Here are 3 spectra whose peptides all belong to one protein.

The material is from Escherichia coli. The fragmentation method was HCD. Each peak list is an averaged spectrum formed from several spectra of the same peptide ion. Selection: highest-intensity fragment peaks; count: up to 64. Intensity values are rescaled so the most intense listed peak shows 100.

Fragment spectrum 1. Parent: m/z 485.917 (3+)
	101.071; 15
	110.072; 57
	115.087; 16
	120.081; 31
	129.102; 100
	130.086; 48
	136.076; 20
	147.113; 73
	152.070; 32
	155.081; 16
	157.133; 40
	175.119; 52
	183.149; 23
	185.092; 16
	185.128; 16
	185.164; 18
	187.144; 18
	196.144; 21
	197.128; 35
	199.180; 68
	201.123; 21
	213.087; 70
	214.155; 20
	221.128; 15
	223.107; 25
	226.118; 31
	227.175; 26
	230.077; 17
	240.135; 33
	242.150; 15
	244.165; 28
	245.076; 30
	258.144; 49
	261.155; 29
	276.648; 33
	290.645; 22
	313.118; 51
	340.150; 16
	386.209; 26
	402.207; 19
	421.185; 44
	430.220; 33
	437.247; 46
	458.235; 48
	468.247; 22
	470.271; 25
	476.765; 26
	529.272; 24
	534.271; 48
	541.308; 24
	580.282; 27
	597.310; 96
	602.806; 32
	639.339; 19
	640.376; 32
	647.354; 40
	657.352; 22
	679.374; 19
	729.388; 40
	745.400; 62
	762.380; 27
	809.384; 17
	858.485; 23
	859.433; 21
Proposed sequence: AGRTPNPDILC(cam)NK - almost certain
Fragment annotation: 101.071 -> a2, 129.102 -> y1-H2O, 130.086 -> y1-NH3, 147.113 -> y1, 261.155 -> y2, 290.645 -> b6-NH3++, 421.185 -> y3, 430.220 -> y7++, 534.271 -> y4, 580.282 -> b6-NH3, 597.310 -> b6, 647.354 -> y5, 762.380 -> y6, 809.384 -> b8, 859.433 -> y7

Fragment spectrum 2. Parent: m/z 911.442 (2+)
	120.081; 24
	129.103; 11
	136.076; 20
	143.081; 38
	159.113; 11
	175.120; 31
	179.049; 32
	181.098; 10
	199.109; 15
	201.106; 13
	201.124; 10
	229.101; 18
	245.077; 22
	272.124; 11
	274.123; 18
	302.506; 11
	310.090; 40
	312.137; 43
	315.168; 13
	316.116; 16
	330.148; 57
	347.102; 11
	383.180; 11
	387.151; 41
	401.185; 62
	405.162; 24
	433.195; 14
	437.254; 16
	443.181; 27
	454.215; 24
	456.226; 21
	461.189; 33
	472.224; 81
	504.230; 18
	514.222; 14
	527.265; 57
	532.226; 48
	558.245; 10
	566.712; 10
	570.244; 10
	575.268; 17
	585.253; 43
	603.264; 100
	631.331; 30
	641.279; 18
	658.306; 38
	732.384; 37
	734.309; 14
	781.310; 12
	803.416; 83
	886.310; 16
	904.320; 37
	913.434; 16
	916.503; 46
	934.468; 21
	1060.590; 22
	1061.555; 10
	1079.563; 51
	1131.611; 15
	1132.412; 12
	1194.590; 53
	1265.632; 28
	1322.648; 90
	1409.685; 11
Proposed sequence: AAEDLGADYIATGHYVR - almost certain
Fragment annotation: 136.076 -> imm Y, 143.081 -> b2, 175.120 -> y1, 272.124 -> b3, 316.116 -> AED internal, 387.151 -> b4, 437.254 -> y3, 631.331 -> y5, 732.384 -> y6, 803.416 -> y7, 916.503 -> y8, 1061.555 -> y9-H2O, 1079.563 -> y9, 1194.590 -> y10, 1265.632 -> y11, 1322.648 -> y12

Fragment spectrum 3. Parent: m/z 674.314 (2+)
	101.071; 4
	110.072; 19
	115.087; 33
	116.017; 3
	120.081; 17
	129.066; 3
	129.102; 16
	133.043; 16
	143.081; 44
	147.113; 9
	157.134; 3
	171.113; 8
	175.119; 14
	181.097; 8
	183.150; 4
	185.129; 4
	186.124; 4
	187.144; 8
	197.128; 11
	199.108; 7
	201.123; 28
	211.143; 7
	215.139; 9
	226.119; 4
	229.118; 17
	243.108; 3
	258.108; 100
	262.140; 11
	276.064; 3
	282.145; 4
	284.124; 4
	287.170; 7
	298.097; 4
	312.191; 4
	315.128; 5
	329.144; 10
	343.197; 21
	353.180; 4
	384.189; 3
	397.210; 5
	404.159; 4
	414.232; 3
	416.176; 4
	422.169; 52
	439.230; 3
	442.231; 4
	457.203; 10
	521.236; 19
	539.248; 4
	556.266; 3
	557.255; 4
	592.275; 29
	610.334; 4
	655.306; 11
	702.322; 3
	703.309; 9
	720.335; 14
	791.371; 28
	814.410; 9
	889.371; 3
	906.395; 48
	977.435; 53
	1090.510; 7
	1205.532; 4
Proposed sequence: AADLADAQAVC(cam)DK - almost certain
Fragment annotation: 101.071 -> imm Q, 115.087 -> a2, 129.102 -> y1-H2O, 133.043 -> imm C(cam), 143.081 -> b2, 147.113 -> y1, 157.134 -> LA-CO internal, 171.113 -> AV internal, 185.129 -> LA internal, 201.123 -> DL-CO internal, 229.118 -> DL internal, 258.108 -> b3, 262.140 -> y2, 276.064 -> C(cam)D internal, 315.128 -> DAQ internal, 353.180 -> b4-H2O, 404.159 -> y3-H2O, 414.232 -> a5, 422.169 -> y3, 442.231 -> b5, 521.236 -> y4, 539.248 -> b6-H2O, 557.255 -> b6, 592.275 -> y5, 702.322 -> y6-H2O, 703.309 -> y6-NH3, 720.335 -> y6, 791.371 -> y7, 889.371 -> y8-NH3, 906.395 -> y8, 977.435 -> y9, 1090.510 -> y10, 1205.532 -> y11

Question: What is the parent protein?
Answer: tRNA-specific 2-thiouridylase MnmA (mnmA, P25745).

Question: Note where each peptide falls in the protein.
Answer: AADLADAQAVCDK (52-64), AGRTPNPDILCNK (92-104), AAEDLGADYIATGHYVR (115-131).

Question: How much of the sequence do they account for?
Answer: 43 of 368 amino acid residues (12%).